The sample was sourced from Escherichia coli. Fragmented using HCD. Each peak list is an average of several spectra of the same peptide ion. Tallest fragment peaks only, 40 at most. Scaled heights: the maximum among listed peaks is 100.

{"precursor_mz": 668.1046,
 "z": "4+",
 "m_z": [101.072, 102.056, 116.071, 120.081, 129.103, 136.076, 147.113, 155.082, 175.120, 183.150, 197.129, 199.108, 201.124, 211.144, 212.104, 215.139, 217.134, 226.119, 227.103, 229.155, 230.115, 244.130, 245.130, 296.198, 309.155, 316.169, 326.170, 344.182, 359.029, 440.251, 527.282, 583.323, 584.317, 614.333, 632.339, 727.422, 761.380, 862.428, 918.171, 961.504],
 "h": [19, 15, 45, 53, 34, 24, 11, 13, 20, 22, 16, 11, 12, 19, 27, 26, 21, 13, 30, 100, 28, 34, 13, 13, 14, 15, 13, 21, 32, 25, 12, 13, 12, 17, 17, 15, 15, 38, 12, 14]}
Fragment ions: [(101.072, "immonium Q"), (102.056, "immonium E"), (120.081, "immonium F"), (175.120, "y1"), (217.134, "a2"), (245.130, "b2"), (316.169, "b3"), (326.170, "int ETL-18"), (344.182, "int ETL"), (440.251, "int PTQL"), (614.333, "b6"), (632.339, "y5"), (727.422, "b7"), (761.380, "y6"), (862.428, "y7"), (961.504, "y8")]
Rank 1: PFAIQGLPMSVQPTQLVTETLNER (0.90)
PTMs: none | Chemical formula: C118H193N31O37S | Backbone bonds with an ion: 9 of 23 | Organism: Escherichia coli | Residues the ladder does not order: P1-F2, I4-G6, P8-L16, T20-E23